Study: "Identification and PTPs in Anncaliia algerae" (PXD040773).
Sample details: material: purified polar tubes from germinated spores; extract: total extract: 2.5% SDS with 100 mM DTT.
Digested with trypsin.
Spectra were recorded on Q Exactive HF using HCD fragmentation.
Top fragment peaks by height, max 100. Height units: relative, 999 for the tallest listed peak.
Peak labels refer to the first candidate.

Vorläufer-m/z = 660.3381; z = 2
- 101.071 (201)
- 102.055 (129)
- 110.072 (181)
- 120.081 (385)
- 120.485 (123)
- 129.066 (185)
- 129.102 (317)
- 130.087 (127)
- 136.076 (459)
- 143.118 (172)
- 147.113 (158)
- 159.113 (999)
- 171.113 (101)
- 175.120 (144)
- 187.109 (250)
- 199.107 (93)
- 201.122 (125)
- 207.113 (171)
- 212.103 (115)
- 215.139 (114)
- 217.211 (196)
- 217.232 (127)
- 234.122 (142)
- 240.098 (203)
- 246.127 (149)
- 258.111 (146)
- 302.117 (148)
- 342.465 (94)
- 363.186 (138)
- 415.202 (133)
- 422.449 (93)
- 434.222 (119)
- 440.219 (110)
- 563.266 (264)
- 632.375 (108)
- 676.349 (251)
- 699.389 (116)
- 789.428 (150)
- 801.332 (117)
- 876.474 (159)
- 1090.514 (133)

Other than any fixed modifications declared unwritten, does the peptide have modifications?
No, nothing to report.

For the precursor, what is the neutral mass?
1318.662 Da, which is the difference m/z − 1.00728 multiplied by 2.

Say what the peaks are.
147.11: y(1) | 363.19: y(3) | 434.22: y(4) | 563.27: y(5) | 676.35: y(6) | 789.43: y(7) | 876.47: y(8) | 187.11: b(2) | 129.10: y(1)-H2O | 130.09: y(1)-NH3 | 159.11: a(2) | 101.07: immonium Q | 102.06: immonium E

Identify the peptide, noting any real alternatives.
  SVEQSILEAESK (very high, 99%)